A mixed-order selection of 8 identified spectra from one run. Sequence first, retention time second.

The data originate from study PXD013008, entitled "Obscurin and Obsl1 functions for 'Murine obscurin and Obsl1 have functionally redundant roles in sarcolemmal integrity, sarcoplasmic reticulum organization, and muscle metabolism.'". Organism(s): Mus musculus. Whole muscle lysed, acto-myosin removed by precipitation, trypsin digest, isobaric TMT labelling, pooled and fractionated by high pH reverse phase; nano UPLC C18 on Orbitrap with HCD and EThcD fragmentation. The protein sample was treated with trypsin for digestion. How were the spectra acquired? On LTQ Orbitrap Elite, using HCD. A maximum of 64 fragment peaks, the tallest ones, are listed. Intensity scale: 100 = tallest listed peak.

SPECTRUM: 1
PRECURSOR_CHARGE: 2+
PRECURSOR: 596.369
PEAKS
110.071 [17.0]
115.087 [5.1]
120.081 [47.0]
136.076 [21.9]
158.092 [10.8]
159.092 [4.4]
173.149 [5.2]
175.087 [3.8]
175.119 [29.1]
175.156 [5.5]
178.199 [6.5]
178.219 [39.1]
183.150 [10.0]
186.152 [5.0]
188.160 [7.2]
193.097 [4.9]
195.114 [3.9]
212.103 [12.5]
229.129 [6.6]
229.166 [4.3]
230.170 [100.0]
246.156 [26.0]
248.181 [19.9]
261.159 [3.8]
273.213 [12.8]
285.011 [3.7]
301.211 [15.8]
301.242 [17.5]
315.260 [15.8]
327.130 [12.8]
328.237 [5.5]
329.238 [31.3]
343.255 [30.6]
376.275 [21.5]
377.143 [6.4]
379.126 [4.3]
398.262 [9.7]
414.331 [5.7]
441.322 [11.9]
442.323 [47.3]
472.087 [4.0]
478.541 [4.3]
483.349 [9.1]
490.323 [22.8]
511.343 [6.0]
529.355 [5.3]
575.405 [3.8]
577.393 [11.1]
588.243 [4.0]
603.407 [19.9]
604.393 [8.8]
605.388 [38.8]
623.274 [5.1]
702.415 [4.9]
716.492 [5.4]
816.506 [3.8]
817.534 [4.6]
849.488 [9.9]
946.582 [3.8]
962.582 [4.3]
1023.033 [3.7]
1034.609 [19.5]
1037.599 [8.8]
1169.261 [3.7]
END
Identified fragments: 175.12 [y1] | 246.16 [y2] | 702.42 [y6] | 849.49 [y7] | 343.26 [b1] | 490.32 [b2] | 603.41 [b3] | 716.49 [b4] | 817.53 [b5] | 946.58 [b6] | 158.09 [y1-NH3] | 229.13 [y2-NH3] | 315.26 [a1] | 120.08 [F immonium] | 230.17 [intact tag]
Interpretation: (+229.16)-LFILTEAR, 99%
RT (min): 62.8

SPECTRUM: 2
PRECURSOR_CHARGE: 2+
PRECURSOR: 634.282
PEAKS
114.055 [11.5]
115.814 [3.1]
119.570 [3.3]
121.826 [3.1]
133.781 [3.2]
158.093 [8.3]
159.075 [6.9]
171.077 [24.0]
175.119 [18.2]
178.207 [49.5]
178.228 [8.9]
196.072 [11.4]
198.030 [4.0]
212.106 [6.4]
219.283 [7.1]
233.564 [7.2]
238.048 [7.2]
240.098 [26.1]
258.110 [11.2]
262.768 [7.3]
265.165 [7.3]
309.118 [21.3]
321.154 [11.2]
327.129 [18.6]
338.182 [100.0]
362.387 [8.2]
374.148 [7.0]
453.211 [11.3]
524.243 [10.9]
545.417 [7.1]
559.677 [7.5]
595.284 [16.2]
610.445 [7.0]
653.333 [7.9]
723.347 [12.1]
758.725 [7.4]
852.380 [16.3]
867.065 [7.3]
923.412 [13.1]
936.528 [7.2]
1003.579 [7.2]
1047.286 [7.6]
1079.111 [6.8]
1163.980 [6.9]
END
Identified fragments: 175.12 [y1] | 338.18 [y2] | 453.21 [y3] | 524.24 [y4] | 595.28 [y5] | 723.35 [y6] | 852.38 [y7] | 923.41 [y8] | 114.06 [b1] | 171.08 [b2] | 258.11 [b3] | 158.09 [y1-NH3] | 321.15 [y2-NH3] | 240.10 [b3-H2O] | 327.13 [b4-H2O] | 159.08 [internal SA]
Interpretation: (+42.01)-AGSSAEQAADYR, 99%
RT (min): 14.3

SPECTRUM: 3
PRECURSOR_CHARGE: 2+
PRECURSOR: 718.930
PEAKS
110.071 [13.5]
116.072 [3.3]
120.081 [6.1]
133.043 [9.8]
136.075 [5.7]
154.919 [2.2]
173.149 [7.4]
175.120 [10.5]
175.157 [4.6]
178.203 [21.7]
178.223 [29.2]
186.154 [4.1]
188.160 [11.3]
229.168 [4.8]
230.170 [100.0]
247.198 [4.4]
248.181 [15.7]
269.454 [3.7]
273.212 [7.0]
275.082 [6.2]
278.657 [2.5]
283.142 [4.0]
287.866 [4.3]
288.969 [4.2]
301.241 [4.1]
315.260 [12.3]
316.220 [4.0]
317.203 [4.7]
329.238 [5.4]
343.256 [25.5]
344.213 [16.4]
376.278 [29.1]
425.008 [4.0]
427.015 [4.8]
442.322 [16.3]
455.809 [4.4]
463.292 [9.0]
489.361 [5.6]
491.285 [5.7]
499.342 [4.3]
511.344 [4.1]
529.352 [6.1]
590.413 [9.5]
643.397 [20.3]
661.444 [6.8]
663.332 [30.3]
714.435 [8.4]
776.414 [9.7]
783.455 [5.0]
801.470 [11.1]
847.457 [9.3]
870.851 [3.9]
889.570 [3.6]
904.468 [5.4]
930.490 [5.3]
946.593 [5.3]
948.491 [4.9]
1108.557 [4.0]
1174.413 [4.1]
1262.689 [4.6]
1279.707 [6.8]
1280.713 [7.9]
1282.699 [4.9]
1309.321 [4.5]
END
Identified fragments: 376.28 [y1] | 489.36 [y2] | 590.41 [y3] | 661.44 [y4] | 889.57 [y6] | 946.59 [y7] | 344.21 [b1] | 491.29 [b2] | 663.33 [b4] | 776.41 [b5] | 847.46 [b6] | 948.49 [b7] | 930.49 [b7-H2O] | 316.22 [a1] | 463.29 [a2] | 120.08 [F immonium] | 230.17 [intact tag]
Interpretation: (+229.16)-NFGDLATIK(+229.16), 99%
RT (min): 50.7

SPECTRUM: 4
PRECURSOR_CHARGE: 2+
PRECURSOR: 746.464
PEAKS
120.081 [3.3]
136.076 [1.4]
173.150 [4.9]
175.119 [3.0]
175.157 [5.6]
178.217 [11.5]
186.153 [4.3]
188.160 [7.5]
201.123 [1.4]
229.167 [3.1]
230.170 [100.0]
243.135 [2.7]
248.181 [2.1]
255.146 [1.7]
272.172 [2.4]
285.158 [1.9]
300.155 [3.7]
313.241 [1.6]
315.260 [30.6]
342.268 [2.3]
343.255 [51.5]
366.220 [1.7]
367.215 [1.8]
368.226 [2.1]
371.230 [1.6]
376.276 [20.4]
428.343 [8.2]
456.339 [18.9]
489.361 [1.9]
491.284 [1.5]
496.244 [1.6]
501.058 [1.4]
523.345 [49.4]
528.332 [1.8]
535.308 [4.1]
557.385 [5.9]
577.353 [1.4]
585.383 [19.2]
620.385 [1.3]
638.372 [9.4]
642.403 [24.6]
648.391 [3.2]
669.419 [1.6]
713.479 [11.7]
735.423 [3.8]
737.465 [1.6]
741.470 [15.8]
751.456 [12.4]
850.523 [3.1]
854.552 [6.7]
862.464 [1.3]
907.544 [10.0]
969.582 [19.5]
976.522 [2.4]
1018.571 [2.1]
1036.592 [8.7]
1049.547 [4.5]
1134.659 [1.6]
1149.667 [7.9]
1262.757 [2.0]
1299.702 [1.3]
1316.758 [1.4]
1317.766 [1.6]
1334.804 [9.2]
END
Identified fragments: 376.28 [y1] | 523.35 [y2] | 638.37 [y3] | 751.46 [y4] | 850.52 [y5] | 907.54 [y6] | 1036.59 [y7] | 1149.67 [y8] | 343.26 [b1] | 456.34 [b2] | 585.38 [b3] | 642.40 [b4] | 741.47 [b5] | 854.55 [b6] | 969.58 [b7] | 1018.57 [y7-H2O] | 315.26 [a1] | 428.34 [a2] | 557.39 [a3] | 713.48 [a5] | 737.47 [precursor-H2O^2+] | 243.14 [internal IE] | 300.16 [internal IEG] | 120.08 [F immonium] | 230.17 [intact tag]
Interpretation: (+229.16)-LIEGVLDFK(+229.16), 99%
RT (min): 78.1

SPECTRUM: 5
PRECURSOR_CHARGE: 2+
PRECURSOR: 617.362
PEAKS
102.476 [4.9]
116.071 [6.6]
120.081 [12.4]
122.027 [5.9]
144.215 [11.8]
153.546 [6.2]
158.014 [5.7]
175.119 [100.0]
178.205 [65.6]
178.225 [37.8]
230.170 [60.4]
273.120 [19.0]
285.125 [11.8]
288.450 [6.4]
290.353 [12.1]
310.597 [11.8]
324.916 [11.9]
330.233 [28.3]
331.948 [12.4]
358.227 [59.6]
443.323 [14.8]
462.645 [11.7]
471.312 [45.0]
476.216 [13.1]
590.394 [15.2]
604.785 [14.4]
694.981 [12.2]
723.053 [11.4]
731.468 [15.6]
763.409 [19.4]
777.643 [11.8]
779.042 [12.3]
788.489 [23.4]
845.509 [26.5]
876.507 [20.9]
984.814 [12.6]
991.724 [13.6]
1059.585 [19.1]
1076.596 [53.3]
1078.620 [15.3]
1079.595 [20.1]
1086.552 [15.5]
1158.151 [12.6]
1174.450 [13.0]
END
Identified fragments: 175.12 [y1] | 763.41 [y7] | 876.51 [y8] | 358.23 [b1] | 471.31 [b2] | 731.47 [b4] | 788.49 [b5] | 845.51 [b6] | 1059.59 [b8] | 273.12 [y2-NH3] | 330.23 [a1] | 443.32 [a2] | 590.39 [a3] | 120.08 [F immonium] | 230.17 [intact tag]
Interpretation: (+229.16)-QIFLGGVDR, 99%
RT (min): 42.5

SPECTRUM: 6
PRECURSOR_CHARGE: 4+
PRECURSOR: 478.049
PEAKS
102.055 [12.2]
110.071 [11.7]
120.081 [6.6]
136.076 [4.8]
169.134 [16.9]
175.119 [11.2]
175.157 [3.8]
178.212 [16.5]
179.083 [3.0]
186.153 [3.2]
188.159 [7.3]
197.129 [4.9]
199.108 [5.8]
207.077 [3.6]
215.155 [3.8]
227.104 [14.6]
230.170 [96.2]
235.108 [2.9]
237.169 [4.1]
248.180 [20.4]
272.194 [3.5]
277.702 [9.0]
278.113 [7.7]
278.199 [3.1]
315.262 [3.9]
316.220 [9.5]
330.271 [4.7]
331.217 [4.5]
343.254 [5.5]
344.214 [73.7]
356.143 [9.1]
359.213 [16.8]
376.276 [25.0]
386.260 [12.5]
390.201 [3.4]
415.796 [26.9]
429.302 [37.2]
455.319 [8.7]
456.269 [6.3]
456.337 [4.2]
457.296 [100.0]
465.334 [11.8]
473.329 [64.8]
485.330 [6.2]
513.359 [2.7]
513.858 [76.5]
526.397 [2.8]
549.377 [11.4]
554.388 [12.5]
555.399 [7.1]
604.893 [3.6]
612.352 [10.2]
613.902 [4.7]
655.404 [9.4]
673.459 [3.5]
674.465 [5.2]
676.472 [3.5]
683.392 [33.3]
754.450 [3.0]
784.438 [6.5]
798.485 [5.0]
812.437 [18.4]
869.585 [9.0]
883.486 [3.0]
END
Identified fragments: 376.28 [y1] | 473.33 [y2] | 237.17 [y2^2+] | 415.80 [y3^2+] | 465.33 [y4^2+] | 513.86 [y5^2+] | 549.38 [y6^2+] | 613.90 [y7^2+] | 344.21 [b1] | 457.30 [b2] | 683.39 [b4] | 812.44 [b5] | 455.32 [y2-H2O] | 604.89 [y7-H2O^2+] | 316.22 [a1] | 429.30 [a2] | 784.44 [a5] | 169.13 [internal PV-CO] | 197.13 [internal PV] | 199.11 [internal PE-CO] | 227.10 [internal PE] | 356.14 [internal PEE] | 554.39 [internal PVK(+229.16)] | 102.06 [E immonium] | 230.17 [intact tag]
Interpretation: (+229.16)-NIPEEAPVK(+229.16)PK(+229.16), 99%
RT (min): 34.7

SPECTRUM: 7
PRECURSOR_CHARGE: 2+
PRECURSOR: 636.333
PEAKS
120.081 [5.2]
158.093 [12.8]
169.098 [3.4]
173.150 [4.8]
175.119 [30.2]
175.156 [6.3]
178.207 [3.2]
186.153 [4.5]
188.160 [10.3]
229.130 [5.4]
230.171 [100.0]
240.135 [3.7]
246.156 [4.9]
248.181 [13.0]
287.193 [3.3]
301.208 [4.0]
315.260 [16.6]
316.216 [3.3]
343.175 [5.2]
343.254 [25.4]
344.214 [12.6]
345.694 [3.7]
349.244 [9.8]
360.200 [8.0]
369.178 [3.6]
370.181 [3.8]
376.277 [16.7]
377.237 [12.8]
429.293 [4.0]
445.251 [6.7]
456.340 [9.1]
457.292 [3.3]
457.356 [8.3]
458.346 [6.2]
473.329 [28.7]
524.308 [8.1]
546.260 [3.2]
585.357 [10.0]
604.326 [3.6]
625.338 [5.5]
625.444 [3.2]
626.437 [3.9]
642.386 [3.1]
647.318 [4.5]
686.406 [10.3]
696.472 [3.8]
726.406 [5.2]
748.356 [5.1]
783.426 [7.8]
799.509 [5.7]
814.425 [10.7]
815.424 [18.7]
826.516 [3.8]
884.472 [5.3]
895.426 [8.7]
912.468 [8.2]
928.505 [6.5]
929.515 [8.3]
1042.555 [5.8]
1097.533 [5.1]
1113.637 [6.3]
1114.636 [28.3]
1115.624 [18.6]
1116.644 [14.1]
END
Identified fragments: 175.12 [y1] | 246.16 [y2] | 360.20 [y3] | 546.26 [y5] | 647.32 [y6] | 748.36 [y7] | 895.43 [y8] | 377.24 [b1] | 524.31 [b2] | 726.41 [b4] | 783.43 [b5] | 912.47 [b6] | 1097.53 [b8] | 158.09 [y1-NH3] | 229.13 [y2-NH3] | 343.18 [y3-NH3] | 349.24 [a1] | 884.47 [a6] | 120.08 [F immonium] | 230.17 [intact tag]
Interpretation: (+229.16)-FFTTGENAR, 99%
RT (min): 34.6

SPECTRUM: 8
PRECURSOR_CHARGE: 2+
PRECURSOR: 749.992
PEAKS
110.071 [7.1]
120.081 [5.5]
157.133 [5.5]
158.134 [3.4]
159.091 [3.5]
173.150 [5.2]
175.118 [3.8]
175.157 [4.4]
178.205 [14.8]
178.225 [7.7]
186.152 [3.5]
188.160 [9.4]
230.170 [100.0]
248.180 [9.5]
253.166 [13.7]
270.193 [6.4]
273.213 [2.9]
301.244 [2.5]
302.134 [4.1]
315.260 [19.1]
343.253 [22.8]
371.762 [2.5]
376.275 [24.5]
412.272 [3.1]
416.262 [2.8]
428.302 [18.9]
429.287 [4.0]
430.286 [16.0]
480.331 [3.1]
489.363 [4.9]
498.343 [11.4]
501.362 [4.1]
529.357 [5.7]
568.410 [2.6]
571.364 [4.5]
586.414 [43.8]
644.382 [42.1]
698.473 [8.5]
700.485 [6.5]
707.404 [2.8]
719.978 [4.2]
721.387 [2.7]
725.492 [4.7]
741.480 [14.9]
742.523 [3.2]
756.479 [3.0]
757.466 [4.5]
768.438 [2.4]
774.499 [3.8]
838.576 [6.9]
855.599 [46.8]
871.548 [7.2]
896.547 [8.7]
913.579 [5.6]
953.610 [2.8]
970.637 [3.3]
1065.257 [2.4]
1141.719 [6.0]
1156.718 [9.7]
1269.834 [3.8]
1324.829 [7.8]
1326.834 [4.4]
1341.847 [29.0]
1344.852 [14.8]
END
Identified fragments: 376.28 [y1] | 489.36 [y2] | 586.41 [y3] | 742.52 [y4] | 371.76 [y4^2+] | 855.60 [y5] | 428.30 [y5^2+] | 970.64 [y6] | 1156.72 [y8] | 343.25 [b1] | 430.29 [b2] | 529.36 [b3] | 644.38 [b4] | 757.47 [b5] | 913.58 [b6] | 725.49 [y4-NH3] | 838.58 [y5-NH3] | 953.61 [y6-NH3] | 412.27 [b2-H2O] | 896.55 [b6-NH3] | 315.26 [a1] | 501.36 [a3] | 741.48 [precursor-NH3^2+] | 270.19 [internal LR] | 302.13 [internal SVD] | 480.33 [internal LRPL] | 230.17 [intact tag]
Interpretation: (+229.16)-LSVDLRPLK(+229.16), 99%
RT (min): 52.7